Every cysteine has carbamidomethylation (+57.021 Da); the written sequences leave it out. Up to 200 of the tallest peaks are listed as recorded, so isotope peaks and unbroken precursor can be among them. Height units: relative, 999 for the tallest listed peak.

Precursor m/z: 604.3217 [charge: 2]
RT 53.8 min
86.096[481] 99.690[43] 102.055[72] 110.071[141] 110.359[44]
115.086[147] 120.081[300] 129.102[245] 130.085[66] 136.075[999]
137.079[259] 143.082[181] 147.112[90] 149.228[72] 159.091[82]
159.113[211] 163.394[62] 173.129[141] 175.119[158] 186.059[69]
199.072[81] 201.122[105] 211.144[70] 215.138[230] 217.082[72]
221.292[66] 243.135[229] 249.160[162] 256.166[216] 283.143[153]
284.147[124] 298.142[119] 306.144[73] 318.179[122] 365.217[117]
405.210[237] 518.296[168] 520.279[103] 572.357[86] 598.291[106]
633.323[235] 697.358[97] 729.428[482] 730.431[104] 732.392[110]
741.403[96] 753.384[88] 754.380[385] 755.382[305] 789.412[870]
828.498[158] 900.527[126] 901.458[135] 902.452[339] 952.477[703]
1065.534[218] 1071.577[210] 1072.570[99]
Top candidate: AALYGVDISGNK
Probability: 0.99
Lower-ranked matches: none found
Modified residues: none; Mass error: +3.6 ppm; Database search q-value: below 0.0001
What each peak is: 86.096 = L/I immonium | 115.086 = a2 | 129.102 = y1-H2O | 130.085 = y1-NH3 | 136.075 = Y immonium | 137.079 = Y immonium 13C | 143.082 = b2 | 147.112 = y1 | 173.129 = int(IS-CO) | 201.122 = int(IS) | 256.166 = b3 | 318.179 = y3 | 405.210 = y4 | 518.296 = y5 | 633.323 = y6 | 732.392 = y7 | 789.412 = y8 | 952.477 = y9

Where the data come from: The sample was taken from Toxoplasma gondii ME49. Sample conditions: strain: ME49; extract: in-gel tryptic digest. Peptides were produced with trypsin as the protease. Instrument: Orbitrap Eclipse.